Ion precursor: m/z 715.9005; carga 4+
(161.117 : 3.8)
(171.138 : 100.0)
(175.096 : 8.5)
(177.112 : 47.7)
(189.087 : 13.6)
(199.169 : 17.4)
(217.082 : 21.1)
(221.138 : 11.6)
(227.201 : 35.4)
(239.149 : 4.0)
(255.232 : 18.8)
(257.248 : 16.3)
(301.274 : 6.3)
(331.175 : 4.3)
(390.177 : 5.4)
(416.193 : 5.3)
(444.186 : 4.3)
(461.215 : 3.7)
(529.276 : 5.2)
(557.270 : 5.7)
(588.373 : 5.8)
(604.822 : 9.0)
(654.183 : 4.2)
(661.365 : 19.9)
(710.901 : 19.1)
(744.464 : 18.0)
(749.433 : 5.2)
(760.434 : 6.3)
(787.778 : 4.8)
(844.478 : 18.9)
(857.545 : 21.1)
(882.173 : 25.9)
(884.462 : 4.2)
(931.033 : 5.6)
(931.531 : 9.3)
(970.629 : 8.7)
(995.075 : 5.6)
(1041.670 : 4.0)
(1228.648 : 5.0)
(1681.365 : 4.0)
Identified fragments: y11(2+) 604.822, y12(2+) 661.365, y13(2+) 710.901, y14(2+) 760.434, y17(2+) 931.033, y18(2+) 995.075, y21(3+) 749.433, y22(3+) 787.778, y24(3+) 844.478, y25(3+) 882.173, b2 217.082, b12 1228.648, a2 189.087, y17(2+)+i 931.531
First choice: SEIGLDSGLKLDIVVIGSVVVSREGYR, probability 90%
Modifications: none
Chemical formula: C126H214N34O41
Precursor error: +0.8 ppm
Share of listed intensity explained: 31%
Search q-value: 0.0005
Protein match: LD30155p (lost, Q9VN21)
Position in protein: 148-174
Precursor neutral mass: 2859.573 Da
Order not fixed by the main ion series: S1-E2, G4-L5, S7-L9, L11-D12, G17-R27

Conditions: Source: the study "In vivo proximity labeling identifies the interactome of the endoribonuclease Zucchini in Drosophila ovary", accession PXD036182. The sample under study is from Drosophila melanogaster. Sample conditions: material: ovary; extract: streptavidin-enriched biotinylated peptides. Digested with trypsin. Spectra were acquired by HCD fragmentation; the instrument was Orbitrap Eclipse.